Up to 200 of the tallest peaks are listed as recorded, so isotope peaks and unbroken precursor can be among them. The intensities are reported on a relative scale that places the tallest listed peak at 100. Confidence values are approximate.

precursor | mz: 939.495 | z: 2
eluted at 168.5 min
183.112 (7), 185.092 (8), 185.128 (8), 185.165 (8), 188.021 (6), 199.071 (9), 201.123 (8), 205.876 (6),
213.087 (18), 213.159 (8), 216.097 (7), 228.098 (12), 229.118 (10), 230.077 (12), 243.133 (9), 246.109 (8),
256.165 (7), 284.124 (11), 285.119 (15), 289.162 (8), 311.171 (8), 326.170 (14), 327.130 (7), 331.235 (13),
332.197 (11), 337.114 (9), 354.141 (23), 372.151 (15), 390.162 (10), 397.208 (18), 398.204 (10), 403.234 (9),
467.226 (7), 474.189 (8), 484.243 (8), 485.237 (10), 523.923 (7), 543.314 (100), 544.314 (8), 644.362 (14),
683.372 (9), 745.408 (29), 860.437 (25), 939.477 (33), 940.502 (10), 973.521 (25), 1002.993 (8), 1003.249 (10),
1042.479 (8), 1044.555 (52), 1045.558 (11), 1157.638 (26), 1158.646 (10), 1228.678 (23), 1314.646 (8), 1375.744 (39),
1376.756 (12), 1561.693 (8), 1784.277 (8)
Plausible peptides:
1) SSAGSIFALAIDTTPDLAK - high
Mods: none
Chemical formula: C83H136N20O29
Calculated monoisotopic mass: 1876.9782 Da
Bonds covered: 12 of 18
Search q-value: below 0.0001
Taxon: Chlorobaculum tepidum
Order not shown by the fragments: S1-A3, G4-S5, P15-D16, L17-K19
Interpreted peaks: [(331.235, "y3"), (543.314, "y5"), (644.362, "y6"), (745.408, "y7"), (860.437, "y8"), (973.521, "y9"), (1044.555, "y10"), (1157.638, "y11"), (1228.678, "y12"), (1375.744, "y13"), (246.109, "b3"), (390.162, "b5"), (201.123, "y2-NH3"), (228.098, "b3-H2O"), (285.119, "b4-H2O"), (372.151, "b5-H2O"), (485.237, "b6-H2O"), (185.092, "int. PD-CO"), (185.128, "int. AL"), (213.087, "int. PD"), (216.097, "int. SAG"), (229.118, "int. ID"), (256.165, "int. ALA"), (326.170, "int. PDL"), (332.197, "int. IFA"), (397.208, "int. PDLA"), (403.234, "int. FALA"), (544.314, "y5 iso1"), (1045.558, "y10 iso1"), (1158.646, "y11 iso1"), (1376.756, "y13 iso1")]

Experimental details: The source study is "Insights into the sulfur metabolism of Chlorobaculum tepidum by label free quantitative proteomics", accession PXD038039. This one is from Chlorobaculum tepidum TLS. Sample details: material: whole cell lysate; time: 20 hours post incubation. Cleavage enzyme: trypsin. The fragmentation method was HCD.